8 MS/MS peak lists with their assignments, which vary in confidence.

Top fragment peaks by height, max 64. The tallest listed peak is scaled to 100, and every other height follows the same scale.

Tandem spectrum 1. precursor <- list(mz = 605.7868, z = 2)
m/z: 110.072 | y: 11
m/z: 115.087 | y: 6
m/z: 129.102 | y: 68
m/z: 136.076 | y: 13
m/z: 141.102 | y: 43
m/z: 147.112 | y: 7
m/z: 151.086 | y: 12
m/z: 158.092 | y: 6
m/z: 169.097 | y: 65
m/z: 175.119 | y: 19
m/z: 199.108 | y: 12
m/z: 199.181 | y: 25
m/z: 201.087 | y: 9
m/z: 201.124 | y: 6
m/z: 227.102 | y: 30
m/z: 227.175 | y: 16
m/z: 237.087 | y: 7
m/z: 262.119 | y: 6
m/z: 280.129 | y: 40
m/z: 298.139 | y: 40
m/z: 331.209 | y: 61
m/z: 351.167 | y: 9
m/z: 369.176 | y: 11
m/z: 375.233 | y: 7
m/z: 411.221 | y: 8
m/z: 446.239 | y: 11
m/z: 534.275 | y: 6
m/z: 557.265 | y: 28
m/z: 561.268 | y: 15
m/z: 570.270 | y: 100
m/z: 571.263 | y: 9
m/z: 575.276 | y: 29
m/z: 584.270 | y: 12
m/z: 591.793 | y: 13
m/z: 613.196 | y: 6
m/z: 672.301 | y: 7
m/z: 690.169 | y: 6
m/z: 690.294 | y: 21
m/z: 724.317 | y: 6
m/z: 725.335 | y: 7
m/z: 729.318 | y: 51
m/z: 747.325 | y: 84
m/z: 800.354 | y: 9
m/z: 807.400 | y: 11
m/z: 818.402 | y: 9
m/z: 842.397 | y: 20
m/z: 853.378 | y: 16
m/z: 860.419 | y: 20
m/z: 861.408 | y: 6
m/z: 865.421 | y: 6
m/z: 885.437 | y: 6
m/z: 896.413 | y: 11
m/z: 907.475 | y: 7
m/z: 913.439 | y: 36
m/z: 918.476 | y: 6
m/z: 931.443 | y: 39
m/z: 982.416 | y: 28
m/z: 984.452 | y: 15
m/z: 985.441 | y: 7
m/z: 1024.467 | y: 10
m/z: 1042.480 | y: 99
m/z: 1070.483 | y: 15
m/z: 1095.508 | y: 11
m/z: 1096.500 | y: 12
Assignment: APEALGD[Dehydrated]EDGVR
Posterior probability: 70%
Alternative assignments: APEALGDE[Dehydrated]DGVR [10%]; other [20%]
Matched peaks for the first candidate: 175.119 (y1), 331.209 (y3), 446.239 (y4), 575.276 (y5), 672.301 (y6), 729.318 (y7), 842.397 (y8), 913.439 (y9), 1042.480 (y10), 570.270 (y11²⁺), 169.097 (b2), 298.139 (b3), 369.176 (b4), 158.092 (y1-NH3), 557.265 (y5-H2O), 896.413 (y9-NH3), 1024.467 (y10-H2O), 561.268 (y11-H2O²⁺), 151.086 (b2-H2O), 280.129 (b3-H2O), 351.167 (b4-H2O), 747.325 (b8-H2O), 141.102 (a2), 199.108 (int PE-CO), 201.087 (int EA), 227.102 (int PE), 411.221 (int PEAL)

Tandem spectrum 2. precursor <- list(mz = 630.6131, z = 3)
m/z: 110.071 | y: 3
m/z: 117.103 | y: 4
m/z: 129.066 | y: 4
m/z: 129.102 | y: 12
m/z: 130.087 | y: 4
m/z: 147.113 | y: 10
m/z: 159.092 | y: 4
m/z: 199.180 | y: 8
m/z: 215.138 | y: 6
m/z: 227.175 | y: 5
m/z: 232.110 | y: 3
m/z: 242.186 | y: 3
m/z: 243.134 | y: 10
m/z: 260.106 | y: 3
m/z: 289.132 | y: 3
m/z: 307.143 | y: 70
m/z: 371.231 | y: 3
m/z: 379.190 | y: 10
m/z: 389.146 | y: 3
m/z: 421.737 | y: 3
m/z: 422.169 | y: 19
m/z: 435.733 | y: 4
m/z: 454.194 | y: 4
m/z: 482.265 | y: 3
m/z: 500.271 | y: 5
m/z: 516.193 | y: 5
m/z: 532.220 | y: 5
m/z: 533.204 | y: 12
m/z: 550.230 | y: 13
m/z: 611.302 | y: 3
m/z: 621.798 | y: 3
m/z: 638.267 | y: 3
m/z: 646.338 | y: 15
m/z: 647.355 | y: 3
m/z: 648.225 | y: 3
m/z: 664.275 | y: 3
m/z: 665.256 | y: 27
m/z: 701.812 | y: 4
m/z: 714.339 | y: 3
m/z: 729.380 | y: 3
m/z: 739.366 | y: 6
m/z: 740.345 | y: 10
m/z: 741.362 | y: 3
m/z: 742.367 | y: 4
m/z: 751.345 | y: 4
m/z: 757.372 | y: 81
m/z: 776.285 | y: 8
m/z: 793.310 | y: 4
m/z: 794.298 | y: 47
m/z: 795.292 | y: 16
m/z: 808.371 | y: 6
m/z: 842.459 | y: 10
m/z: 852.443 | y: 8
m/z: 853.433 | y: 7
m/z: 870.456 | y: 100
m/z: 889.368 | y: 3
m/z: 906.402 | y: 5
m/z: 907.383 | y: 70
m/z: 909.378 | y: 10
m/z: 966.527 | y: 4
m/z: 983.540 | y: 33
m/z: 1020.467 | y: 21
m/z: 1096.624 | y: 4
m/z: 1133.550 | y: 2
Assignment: VC[Carbamidomethyl]EVC[Carbamidomethyl]SAYLGLHDND[Dehydrated]R
Posterior probability: 20%
Alternative assignments: VC[Carbamidomethyl]EVC[Carbamidomethyl]SAYLGLHD[Dehydrated]NDR [20%]; other [60%]
Matched peaks for the first candidate: 638.267 (y5), 751.345 (y6), 808.371 (y7), 621.798 (y11²⁺), 701.812 (y12²⁺), 260.106 (b2), 389.146 (b3), 232.110 (a2), 110.071 (imm(H))

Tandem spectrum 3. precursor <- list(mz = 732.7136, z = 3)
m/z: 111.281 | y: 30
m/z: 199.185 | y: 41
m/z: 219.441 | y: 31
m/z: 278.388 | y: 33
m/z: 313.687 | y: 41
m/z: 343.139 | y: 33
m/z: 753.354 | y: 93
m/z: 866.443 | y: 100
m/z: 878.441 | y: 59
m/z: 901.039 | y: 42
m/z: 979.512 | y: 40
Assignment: GKDPTEHIPEIILNN[Deamidated]FTTR
Posterior probability: 30%
Alternative assignments: GKDPTEHIPEIILN[Deamidated]NFTTR [25%]; other [45%]
Matched peaks for the first candidate: 753.354 (y6), 866.443 (y7), 979.512 (y8), 878.441 (b8)

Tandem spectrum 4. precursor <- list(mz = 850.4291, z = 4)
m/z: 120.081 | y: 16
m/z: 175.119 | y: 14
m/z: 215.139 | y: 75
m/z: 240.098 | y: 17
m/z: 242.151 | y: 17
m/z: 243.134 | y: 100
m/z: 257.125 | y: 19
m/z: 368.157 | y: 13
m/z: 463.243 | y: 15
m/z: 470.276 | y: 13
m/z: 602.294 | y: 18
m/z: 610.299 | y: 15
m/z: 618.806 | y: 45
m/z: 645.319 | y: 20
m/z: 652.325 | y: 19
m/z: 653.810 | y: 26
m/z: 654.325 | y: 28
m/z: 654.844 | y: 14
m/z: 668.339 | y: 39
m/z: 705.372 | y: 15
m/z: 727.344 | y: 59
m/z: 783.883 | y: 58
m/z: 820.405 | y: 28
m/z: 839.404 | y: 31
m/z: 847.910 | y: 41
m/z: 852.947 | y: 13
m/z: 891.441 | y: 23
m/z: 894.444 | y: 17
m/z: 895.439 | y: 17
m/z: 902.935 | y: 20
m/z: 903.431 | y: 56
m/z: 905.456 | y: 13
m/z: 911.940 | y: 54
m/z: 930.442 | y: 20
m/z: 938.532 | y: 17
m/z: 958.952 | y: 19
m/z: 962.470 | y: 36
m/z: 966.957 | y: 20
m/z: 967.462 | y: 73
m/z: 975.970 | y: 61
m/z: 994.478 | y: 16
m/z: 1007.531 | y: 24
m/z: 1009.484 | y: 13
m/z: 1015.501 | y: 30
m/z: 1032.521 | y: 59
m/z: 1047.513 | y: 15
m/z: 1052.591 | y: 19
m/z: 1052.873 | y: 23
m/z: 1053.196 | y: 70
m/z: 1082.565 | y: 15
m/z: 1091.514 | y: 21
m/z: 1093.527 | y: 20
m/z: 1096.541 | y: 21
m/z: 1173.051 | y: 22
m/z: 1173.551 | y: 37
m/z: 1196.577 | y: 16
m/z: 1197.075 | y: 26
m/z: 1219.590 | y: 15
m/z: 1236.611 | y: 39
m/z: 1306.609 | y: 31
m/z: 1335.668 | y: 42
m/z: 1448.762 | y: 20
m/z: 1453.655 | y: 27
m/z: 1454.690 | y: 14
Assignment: LELC[Carbamidomethyl]AVHALNN[Deamidated]VLQQQLFSQEAADEIC[Carbamidomethyl]KR
Posterior probability: 50%
Alternative assignments: LELC[Carbamidomethyl]AVHALN[Deamidated]NVLQQQLFSQEAADEIC[Carbamidomethyl]KR [45%]
From protein: Josephin-2 (JOSD2, Q8TAC2)
Protein positions: 21-49
Matched peaks for the first candidate: 175.119 (y1), 463.243 (y3), 705.372 (y5), 820.405 (y6), 891.441 (y7), 962.470 (y8), 1091.514 (y9), 1219.590 (y10), 610.299 (y10²⁺), 1306.609 (y11), 653.810 (y11²⁺), 1453.655 (y12), 727.344 (y12²⁺), 783.883 (y13²⁺), 847.910 (y14²⁺), 911.940 (y15²⁺), 975.970 (y16²⁺), 1032.521 (y17²⁺), 1196.577 (y20²⁺), 1052.873 (y27³⁺), 243.134 (b2), 894.444 (b8), 1007.531 (b9), 1236.611 (b11), 618.806 (b11²⁺), 1335.668 (b12), 668.339 (b12²⁺), 1448.762 (b13), 852.947 (b15²⁺), 839.404 (y14-NH3²⁺), 902.935 (y15-H2O²⁺), 903.431 (y15-NH3²⁺), 966.957 (y16-H2O²⁺), 967.462 (y16-NH3²⁺), 215.139 (a2), 242.151 (int LQ), 257.125 (int QQ), 120.081 (imm(F)), 895.439 (b8 13C), 1197.075 (y20²⁺ 13C)

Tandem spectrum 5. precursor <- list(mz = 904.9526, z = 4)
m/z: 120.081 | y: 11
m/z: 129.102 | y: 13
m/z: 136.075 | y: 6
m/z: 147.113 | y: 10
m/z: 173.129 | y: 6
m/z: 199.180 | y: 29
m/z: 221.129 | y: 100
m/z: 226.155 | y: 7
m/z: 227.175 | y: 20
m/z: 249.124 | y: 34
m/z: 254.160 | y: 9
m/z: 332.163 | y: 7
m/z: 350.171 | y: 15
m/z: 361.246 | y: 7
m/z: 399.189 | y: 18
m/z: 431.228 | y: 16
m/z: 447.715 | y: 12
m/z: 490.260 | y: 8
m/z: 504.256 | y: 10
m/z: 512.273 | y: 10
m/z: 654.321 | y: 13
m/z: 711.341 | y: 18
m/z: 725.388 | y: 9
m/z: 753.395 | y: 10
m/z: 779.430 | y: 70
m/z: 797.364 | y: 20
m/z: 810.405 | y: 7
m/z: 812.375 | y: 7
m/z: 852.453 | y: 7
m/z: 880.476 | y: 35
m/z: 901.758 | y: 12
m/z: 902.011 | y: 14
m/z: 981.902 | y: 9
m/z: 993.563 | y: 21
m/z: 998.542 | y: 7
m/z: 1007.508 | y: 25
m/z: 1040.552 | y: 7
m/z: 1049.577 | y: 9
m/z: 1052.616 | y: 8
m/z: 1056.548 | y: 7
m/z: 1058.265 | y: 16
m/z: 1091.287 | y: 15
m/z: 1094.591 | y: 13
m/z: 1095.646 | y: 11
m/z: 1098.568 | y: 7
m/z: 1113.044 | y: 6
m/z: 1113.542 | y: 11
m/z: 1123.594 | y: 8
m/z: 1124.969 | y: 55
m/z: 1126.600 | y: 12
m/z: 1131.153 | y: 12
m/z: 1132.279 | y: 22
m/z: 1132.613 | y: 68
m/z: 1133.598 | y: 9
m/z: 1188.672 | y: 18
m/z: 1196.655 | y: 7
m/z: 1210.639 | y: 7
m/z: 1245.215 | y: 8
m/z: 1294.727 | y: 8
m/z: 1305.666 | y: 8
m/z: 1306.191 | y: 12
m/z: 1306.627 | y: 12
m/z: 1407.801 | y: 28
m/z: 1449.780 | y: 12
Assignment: no reliable match

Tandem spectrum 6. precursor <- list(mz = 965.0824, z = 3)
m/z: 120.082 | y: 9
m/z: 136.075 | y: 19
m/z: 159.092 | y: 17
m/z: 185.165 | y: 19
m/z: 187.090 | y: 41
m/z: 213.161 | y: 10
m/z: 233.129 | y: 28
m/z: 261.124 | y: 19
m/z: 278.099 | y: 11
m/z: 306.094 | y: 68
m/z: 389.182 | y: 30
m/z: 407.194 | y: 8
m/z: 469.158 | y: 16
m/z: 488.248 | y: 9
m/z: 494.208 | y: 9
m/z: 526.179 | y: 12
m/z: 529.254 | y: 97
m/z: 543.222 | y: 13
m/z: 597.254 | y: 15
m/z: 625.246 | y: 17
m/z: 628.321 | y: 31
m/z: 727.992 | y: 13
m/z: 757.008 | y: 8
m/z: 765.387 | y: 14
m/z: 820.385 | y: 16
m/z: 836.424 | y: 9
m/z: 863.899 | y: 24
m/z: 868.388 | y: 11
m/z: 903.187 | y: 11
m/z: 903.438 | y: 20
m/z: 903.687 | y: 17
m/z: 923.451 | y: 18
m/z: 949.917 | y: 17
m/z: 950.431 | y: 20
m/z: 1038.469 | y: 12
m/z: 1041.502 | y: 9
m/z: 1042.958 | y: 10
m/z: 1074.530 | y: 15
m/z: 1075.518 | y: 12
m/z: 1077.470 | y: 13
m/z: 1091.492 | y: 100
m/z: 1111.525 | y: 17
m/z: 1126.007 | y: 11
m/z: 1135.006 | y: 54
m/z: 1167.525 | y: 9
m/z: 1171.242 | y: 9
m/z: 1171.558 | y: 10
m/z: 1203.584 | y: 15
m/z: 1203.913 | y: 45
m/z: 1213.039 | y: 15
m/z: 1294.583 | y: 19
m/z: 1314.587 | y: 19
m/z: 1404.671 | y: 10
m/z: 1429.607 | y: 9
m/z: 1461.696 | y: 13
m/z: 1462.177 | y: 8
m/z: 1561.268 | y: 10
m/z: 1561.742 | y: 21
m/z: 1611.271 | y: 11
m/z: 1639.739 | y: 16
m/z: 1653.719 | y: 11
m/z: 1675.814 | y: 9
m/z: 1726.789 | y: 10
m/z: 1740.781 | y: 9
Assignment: [Carbamyl]-MMYGVSPWGDSPIDFEDSAHVPC[Carbamidomethyl]PR
Posterior probability: 85%
Alternative assignments: other [15%]
Chemical formula: C126H181N33O40S3
Error: -1.8 ppm
From protein: Acetyl-CoA carboxylase 1 (ACACA, Q13085)
Protein positions: 478-502
Order taken from the database: M1-M2, G9-D10, P12-I13, P22-R25
Matched peaks: 529.254 (y4), 628.321 (y5), 765.387 (y6), 836.424 (y7), 923.451 (y8), 1038.469 (y9), 1167.525 (y10), 1314.587 (y11), 1429.607 (y12), 1639.739 (y14), 820.385 (y14²⁺), 1726.789 (y15), 863.899 (y15²⁺), 949.917 (y17²⁺), 1042.958 (y18²⁺), 1091.492 (y19²⁺), 1135.006 (y20²⁺), 1213.039 (y22²⁺), 1294.583 (y23²⁺), 306.094 (b2), 469.158 (b3), 526.179 (b4), 625.246 (b5), 1126.007 (y20-H2O²⁺), 278.099 (a2), 597.254 (a5), 407.194 (int YGVS), 543.222 (int PWGDS), 120.082 (imm(F)), 136.075 (imm(Y)), 159.092 (imm(W))

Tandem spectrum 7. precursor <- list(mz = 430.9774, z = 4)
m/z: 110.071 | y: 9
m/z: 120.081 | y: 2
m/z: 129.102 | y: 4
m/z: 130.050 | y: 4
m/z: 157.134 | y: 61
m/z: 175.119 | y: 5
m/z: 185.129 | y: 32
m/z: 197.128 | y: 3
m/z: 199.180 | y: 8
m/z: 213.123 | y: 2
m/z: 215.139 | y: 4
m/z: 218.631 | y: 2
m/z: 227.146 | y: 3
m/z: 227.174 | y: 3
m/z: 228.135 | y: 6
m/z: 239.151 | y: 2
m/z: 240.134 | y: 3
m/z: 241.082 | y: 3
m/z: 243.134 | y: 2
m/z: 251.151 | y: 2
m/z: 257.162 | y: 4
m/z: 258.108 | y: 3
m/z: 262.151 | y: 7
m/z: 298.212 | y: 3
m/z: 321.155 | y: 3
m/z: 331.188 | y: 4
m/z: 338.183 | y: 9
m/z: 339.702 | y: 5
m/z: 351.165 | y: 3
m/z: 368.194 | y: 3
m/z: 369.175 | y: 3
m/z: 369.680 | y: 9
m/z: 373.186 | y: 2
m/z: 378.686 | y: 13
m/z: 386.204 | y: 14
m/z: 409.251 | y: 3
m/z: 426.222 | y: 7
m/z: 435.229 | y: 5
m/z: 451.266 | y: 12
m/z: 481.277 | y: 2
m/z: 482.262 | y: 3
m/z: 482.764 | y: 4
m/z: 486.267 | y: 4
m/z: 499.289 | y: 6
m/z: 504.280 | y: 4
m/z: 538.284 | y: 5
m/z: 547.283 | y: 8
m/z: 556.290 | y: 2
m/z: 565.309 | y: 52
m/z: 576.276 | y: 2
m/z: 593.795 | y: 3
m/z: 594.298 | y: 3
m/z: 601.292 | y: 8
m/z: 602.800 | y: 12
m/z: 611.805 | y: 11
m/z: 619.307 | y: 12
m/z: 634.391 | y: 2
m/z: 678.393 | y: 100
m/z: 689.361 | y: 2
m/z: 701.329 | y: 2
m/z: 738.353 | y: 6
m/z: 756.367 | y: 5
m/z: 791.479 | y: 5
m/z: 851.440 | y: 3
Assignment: no confident match

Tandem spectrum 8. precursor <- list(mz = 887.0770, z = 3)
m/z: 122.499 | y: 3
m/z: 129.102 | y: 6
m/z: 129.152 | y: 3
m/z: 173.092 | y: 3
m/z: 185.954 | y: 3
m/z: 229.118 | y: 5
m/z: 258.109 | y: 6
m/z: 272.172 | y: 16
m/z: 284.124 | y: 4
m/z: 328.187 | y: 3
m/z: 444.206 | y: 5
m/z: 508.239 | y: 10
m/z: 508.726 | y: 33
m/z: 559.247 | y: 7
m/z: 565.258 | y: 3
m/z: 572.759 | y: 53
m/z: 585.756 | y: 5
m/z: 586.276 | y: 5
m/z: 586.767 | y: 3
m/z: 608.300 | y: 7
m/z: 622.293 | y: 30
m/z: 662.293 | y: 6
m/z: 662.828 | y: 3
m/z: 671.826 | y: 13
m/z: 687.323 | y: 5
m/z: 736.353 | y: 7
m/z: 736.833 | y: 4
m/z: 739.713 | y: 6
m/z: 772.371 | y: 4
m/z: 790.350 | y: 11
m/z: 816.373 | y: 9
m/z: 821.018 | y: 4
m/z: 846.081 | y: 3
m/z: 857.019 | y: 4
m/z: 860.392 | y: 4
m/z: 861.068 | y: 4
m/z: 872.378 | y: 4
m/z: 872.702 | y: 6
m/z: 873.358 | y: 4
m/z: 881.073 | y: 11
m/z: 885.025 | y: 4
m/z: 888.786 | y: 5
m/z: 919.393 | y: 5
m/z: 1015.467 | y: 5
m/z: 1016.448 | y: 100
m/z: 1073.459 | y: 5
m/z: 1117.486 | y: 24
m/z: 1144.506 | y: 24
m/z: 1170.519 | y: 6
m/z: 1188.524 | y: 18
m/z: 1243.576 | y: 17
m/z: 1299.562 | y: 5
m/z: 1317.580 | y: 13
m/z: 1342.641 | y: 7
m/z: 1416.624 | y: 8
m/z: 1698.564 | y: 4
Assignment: KAE[Carbamidomethyl]EATEAQEVVEATPEGAC[Carbamidomethyl]TEPR
Posterior probability: 35%
Alternative assignments: KAEE[Carbamidomethyl]ATEAQEVVEATPEGAC[Carbamidomethyl]TEPR [35%]; other [30%]
Matched peaks for the first candidate: 272.172 (y2), 662.293 (y5), 790.350 (y7), 919.393 (y8), 1016.448 (y9), 508.726 (y9²⁺), 1117.486 (y10), 559.247 (y10²⁺), 1188.524 (y11), 1317.580 (y12), 1416.624 (y13), 586.276 (b5), 687.323 (b6), 816.373 (b7), 444.206 (b8²⁺), 1015.467 (b9), 508.239 (b9²⁺), 1144.506 (b10), 572.759 (b10²⁺), 1243.576 (b11), 622.293 (b11²⁺), 1342.641 (b12), 671.826 (b12²⁺), 736.353 (b13²⁺), 1170.519 (y11-H2O), 585.756 (y11-H2O²⁺), 1299.562 (y12-H2O), 662.828 (b12-H2O²⁺), 881.073 (precursor-H2O³⁺), 173.092 (int AT), 229.118 (int EV), 258.109 (int AE[Carbamidomethyl]), 284.124 (int PEG), 328.187 (int EVV)

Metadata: Origin (species): Homo sapiens. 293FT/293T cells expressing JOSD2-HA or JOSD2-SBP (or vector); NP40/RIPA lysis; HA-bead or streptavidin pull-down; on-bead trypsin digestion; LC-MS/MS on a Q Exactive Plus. Experimental condition: material: cell lysate affinity pull-down. Proteolytic enzyme: trypsin. Fragment spectra were generated by HCD and measured on Q Exactive Plus.